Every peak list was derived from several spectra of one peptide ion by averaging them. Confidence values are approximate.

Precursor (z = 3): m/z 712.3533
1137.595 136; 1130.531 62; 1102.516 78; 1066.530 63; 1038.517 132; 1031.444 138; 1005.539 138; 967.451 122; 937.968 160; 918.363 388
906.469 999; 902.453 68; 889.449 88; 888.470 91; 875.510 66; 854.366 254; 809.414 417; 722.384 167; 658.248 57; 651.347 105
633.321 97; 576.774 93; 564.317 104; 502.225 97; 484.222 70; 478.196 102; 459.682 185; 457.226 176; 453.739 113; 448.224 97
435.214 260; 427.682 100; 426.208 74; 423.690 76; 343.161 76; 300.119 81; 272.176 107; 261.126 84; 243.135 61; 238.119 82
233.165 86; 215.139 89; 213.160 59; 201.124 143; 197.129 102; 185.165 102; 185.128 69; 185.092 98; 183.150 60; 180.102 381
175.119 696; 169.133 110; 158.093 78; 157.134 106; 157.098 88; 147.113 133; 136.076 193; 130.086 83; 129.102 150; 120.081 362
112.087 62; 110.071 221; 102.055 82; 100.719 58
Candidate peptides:
1. LM(+15.99)AGSTGFDLVVPSASFLER, carrying a sodium ion in place of a proton (+21.982 Da) at an undetermined site (prob. 99%)
Peak identities:
* 906.47 = y8+
* 175.12 = y1+
* 809.41 = y7+
* 918.36 = b9+
* 120.08 = F immonium
* 854.37 = b9-CH4SO+
* 722.38 = y6+
* 937.97 = y18++
* 1005.54 = y9+
* 1031.44 = b10+
* 967.45 = b10-CH4SO+
* 453.74 = y8++
* 651.35 = y5+
* 564.32 = y4+
* 197.13 = b2-CH4SO+
* 185.17 = internal LV-CO
* 185.09 = internal PS
* 888.47 = y8-H2O+
* 215.14 = internal LE-CO
* 889.45 = y8-NH3+
* 157.10 = internal PS-CO
* 261.13 = b2+
* 102.06 = E immonium
* 158.09 = y1-NH3+
* 1102.52 = a11+
* 343.16 = internal PSAS
* 902.45 = y17++
* 1066.53 = b11-CH4SO+
* 112.09 = R-NH3 immonium
* 1130.53 = b11+
* 243.14 = internal LE
* 213.16 = internal LV

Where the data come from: Sample from Escherichia coli. The technique used to fragment the peptides was HCD.